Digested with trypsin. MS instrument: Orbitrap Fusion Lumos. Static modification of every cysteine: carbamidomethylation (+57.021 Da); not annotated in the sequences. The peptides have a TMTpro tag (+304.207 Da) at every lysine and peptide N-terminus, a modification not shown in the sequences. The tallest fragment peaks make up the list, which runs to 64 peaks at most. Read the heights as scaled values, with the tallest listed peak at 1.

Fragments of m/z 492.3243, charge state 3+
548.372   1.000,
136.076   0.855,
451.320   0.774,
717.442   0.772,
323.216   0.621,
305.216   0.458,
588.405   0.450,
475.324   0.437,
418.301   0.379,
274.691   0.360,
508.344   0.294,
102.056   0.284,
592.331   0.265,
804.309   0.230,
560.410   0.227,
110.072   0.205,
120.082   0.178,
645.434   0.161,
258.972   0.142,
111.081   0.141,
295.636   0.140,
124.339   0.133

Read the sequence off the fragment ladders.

Precursor m/z 492.3243, charge 3+, neutral mass 1473.951 Da.

From the C-terminus, the y series, with water plus one proton (19.018) as its origin:
y1 451.320: +432.302 = K(+304.21)
y2 548.372: +97.052 = P
y3 645.434: +97.062 = P
Mass difference, last y ion to MH+: 829.52 = an unread stretch

b series read N-terminus first; origin at a proton (1.007):
b1 418.301: +417.294 = L/I with the terminal +304.21
b2 475.324: +57.023 = G
b3 588.405: +113.081 = L/I
b4 717.442: +129.037 = E

b 717.442 plus y 645.434 differs from the neutral mass plus two protons by 113.09 = L/I

LGLEIPPK, calculated mass 1473.942 Da, is the peptide that was matched. These steps cannot tell L from I.

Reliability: confident, 99%
Annotation: 451.320 (y1 +K), 548.372 (y2 +P), 274.691 (y2²⁺), 645.434 (y3 +P), 323.216 (y3²⁺), 418.301 (b1 +L), 475.324 (b2 +G), 588.405 (b3 +L), 717.442 (b4 +E), 560.410 (a3), 102.056 (Imm-E), 305.216 (tag ion)